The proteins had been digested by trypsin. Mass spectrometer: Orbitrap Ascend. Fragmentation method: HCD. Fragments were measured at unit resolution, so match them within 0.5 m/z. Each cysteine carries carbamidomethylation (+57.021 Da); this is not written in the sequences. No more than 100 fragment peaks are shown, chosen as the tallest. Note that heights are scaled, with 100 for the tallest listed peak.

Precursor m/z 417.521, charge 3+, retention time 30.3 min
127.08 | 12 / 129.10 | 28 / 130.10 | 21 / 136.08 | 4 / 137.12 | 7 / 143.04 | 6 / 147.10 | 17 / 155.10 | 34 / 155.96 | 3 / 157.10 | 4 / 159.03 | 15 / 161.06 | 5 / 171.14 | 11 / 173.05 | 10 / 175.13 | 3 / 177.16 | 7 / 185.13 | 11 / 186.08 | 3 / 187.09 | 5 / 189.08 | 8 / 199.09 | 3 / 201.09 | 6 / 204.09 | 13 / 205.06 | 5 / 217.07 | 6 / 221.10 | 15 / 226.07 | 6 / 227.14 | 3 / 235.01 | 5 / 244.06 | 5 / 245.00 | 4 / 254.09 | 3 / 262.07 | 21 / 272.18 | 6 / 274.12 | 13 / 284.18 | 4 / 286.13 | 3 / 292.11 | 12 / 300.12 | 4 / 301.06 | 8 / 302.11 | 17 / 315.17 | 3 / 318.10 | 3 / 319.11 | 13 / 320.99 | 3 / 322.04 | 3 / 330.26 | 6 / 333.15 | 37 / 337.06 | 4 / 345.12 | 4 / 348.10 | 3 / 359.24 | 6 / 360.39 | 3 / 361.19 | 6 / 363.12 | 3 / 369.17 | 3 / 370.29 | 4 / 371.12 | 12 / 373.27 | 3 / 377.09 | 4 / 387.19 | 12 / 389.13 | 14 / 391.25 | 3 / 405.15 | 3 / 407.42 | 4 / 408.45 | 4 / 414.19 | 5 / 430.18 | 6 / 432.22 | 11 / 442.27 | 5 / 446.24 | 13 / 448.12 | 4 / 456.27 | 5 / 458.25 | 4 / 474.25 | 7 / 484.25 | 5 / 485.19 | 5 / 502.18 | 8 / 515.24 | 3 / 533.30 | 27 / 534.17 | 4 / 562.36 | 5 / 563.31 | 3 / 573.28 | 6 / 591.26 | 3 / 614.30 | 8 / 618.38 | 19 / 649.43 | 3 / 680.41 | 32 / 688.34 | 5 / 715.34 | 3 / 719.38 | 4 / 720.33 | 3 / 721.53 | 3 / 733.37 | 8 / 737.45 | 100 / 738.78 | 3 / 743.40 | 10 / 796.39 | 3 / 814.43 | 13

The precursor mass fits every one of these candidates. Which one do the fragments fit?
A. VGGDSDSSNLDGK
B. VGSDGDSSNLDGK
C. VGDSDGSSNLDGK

C
Matched b and y ions per candidate: 10 for A, 13 for B and 15 for C.

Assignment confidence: 0.99
Ions assigned:
a2 or y1-H2O 129.10
y3-NH3 302.11
y1 147.10
y8 2+ 389.13
y3 319.11
y2 204.09
y4 432.22
b5 474.25
b3 272.18
y4-H2O 414.19
a3 244.06
b2 157.10
b3-H2O 254.09